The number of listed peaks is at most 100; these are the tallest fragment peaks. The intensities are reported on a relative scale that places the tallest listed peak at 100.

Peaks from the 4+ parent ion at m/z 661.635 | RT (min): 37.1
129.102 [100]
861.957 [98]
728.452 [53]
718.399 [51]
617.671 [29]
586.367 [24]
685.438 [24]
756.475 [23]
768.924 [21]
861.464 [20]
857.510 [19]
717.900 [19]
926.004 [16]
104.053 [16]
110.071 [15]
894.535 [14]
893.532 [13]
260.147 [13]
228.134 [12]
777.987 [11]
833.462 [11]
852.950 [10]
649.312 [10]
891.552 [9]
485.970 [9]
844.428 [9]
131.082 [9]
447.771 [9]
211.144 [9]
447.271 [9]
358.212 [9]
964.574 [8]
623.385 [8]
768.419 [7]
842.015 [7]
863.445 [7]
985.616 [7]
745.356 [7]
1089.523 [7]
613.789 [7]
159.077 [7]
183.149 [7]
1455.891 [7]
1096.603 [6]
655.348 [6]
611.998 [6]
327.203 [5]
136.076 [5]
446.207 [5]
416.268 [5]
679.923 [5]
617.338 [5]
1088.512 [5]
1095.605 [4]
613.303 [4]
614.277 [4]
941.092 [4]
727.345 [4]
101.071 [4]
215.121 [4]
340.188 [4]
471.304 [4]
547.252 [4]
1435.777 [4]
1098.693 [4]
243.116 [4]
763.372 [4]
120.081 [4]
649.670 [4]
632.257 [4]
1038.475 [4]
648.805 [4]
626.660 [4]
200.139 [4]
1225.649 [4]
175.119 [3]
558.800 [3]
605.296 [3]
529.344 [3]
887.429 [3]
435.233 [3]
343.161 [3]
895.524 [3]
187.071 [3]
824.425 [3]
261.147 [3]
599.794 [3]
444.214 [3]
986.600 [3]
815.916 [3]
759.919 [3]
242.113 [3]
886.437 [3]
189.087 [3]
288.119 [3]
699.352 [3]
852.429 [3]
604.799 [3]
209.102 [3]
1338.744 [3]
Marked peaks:
Q immonium: 101.07
M immonium: 104.05
F immonium: 120.08
y1-H2O: 129.10
a2: 131.08
b2: 159.08
b3-H2O: 242.11
internal-VVQ: 327.20
internal-PLF: 358.21
y13 3+: 485.97
y11 2+: 623.39
y12 2+: 679.92
y13 2+: 728.45
b8-H2O: 745.36
b8: 763.37
y14 2+: 777.99
y15 2+: 842.02
b9-H2O: 844.43
y8: 857.51
y16 2+: 891.55
y17 2+: 941.09
y9: 985.62
y10: 1098.69
y13: 1455.89
Proposed peptide: SATMTTGLVVQVPLFIKPGEKISVK (high)
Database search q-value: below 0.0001
Protein match: Elongation factor P (efp, B2UQH2)
Species: Akkermansia muciniphila
Stretches of unproven order: S1-A2, T3-L8, P18-K25
Apparently also in the isolation window: MKGETPLEMAHAVGIALGR (3+, m/z 661.02): y1 175.12, b4 446.21, y5 529.34, y6 586.37, y7 685.44, y8 756.48, b8 886.44, y9 893.53, y10 964.57, b10 1088.51, y11 1095.61

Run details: The sample under study is from Akkermansia muciniphila ATCC BAA-835. Experimental condition: strain: MucT (ATCC BAA-835); material: cells; medium: basal medium; treatment: vehicle control; time: 12 h. Proteins were cut into peptides with trypsin. Which instrument and fragmentation? Orbitrap Exploris 480 and HCD.